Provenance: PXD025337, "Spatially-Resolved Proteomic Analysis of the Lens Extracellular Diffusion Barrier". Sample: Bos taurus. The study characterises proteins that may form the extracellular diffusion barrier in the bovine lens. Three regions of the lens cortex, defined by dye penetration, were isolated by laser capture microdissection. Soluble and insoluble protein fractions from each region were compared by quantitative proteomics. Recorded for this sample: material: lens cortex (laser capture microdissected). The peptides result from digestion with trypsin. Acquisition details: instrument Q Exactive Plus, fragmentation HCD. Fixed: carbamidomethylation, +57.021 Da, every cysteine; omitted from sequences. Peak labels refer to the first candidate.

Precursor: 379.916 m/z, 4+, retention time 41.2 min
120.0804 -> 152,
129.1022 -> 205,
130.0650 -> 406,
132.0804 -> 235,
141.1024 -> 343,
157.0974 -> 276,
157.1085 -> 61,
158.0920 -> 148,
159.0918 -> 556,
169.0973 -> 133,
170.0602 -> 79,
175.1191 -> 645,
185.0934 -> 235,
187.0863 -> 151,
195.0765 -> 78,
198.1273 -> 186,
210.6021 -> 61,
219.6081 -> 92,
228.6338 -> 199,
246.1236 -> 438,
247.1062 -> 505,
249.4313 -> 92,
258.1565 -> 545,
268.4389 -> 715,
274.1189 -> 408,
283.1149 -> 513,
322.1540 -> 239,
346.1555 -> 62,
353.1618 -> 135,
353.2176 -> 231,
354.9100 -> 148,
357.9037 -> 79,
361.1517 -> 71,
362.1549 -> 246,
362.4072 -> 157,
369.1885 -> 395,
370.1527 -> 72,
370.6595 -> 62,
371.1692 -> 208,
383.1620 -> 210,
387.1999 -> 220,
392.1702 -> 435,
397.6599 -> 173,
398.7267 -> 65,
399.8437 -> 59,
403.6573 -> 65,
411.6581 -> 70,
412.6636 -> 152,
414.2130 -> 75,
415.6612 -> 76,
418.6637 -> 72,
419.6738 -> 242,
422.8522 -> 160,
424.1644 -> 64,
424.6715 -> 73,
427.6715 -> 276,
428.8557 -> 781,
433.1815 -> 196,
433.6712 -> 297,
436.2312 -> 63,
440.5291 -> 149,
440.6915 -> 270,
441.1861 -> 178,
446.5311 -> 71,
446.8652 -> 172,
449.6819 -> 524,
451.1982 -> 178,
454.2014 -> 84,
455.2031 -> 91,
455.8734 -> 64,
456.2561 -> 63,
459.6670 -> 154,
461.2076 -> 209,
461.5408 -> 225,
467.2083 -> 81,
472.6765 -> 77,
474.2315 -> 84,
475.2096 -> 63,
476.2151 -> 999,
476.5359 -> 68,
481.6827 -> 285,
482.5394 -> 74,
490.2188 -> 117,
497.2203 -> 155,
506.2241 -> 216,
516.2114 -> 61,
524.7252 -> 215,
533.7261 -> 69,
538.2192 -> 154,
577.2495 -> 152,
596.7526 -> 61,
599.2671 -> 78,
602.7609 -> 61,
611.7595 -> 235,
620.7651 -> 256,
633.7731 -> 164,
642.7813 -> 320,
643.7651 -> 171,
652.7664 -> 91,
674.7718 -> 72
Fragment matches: 175.1191 -> y1 +R, 322.1540 -> y2 +M(+15.99), 451.1982 -> y3 +E, 481.6827 -> y8++, 674.7718 -> y11++ +SWI, 362.1549 -> y12++++ +P, 169.0973 -> b2 +AP, 157.1085 -> y1-H2O, 158.0920 -> y1-NH3, 258.1565 -> y2-CH4SO, 387.1999 -> y3-CH4SO, 433.1815 -> y3-H2O, 474.2315 -> y4-CH4SO, 346.1555 -> y6-NH3++, 449.6819 -> y8-CH4SO++, 472.6765 -> y8-H2O++, 642.7813 -> y11-CH4SO++, 141.1024 -> a2, 159.0918 -> W immonium, 362.4072 -> y12++++ isotope
Top hit: APSWIDTGLSEM(+15.99)R with a calcium ion in place of two protons (+37.947 Da) (unlocalised) (confidence 65%)